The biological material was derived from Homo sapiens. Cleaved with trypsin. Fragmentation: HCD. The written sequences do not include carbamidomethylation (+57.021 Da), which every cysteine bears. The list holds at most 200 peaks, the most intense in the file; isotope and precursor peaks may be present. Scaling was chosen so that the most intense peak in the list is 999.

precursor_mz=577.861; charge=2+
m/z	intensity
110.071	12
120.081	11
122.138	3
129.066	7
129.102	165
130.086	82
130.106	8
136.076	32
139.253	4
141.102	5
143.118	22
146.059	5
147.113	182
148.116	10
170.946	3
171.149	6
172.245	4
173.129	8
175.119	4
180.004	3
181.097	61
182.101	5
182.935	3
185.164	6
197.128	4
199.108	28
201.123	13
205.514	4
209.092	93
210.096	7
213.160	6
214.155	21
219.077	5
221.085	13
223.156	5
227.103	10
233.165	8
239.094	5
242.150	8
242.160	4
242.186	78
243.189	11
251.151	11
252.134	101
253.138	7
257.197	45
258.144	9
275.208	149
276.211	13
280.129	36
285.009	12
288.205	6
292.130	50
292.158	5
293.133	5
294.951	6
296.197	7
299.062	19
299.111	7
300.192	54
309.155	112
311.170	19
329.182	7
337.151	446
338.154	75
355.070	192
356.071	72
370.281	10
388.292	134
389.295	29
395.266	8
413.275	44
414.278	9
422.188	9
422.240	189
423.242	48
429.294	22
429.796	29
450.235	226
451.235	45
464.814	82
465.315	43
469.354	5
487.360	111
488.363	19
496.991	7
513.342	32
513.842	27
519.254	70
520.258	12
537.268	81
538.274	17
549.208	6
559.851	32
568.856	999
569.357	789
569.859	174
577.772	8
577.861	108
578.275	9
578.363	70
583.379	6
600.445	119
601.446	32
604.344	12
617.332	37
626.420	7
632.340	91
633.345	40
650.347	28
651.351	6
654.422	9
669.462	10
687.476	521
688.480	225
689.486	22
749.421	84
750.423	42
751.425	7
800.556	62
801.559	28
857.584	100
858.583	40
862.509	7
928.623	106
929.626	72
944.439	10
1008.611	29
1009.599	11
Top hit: EPAGLSLVLKK
Confidence: confident
Other possibilities: none
Calculated monoisotopic mass: 1153.7071 Da
Bonds covered: 10 of 10
Protein match: Connector enhancer of kinase suppressor of ras 1 (CNKSR1, Q969H4)
Organism: Homo sapiens
Order not shown by the fragments: none
Annotated peaks:
parent-18^2: 568.86
parent-18^2 13C: 569.36
y6: 687.48
b4-18: 337.15
b5-18: 450.24
y6 13C: 688.48
y1: 147.11
parent-18^2 13C2: 569.86
y1-18: 129.10
y2: 275.21
y3: 388.29
y5: 600.45
y4: 487.36
parent^2: 577.86
y9: 928.62
y8: 857.58
b2-18: 209.09
b8-18: 749.42
y9^2: 464.81
y1-17: 130.09
b6-18: 537.27
int(LK): 242.19
b4-18 13C: 338.15
y9 13C: 929.63
parent^2 13C: 578.36
y7: 800.56
int(SLV): 300.19
y2-18: 257.20
b5-18 13C: 451.24
int(LSLV): 413.28
y9^2 13C: 465.32
b8-18 13C: 750.42
y8 13C: 858.58
b3-18: 280.13
y10^2: 513.34
y5 13C: 601.45
b10: 1008.61
y3 13C: 389.30
y7 13C: 801.56
b7-18: 650.35
a2: 199.11
y10^2 13C: 513.84
y8^2: 429.29
y6 13C2: 689.49
y4 13C: 488.36
b6-18 13C: 538.27
y2 13C: 276.21
int(LS): 201.12
int(LK) 13C: 243.19
y6-18: 669.46
b2: 227.10
y3-18: 370.28
y1 13C: 148.12
int(GLS): 258.14
int(LSLV) 13C: 414.28
int(LS-28): 173.13
y1-18 13C: 130.11
int(AGL): 242.15
int(AGLS): 329.18
b9-18: 862.51
b8-18 13C2: 751.43
b2-18 13C: 210.10
int(AG): 129.07
b7-18 13C: 651.35
int(LV-28): 185.16
int(LV): 213.16
y4-18: 469.35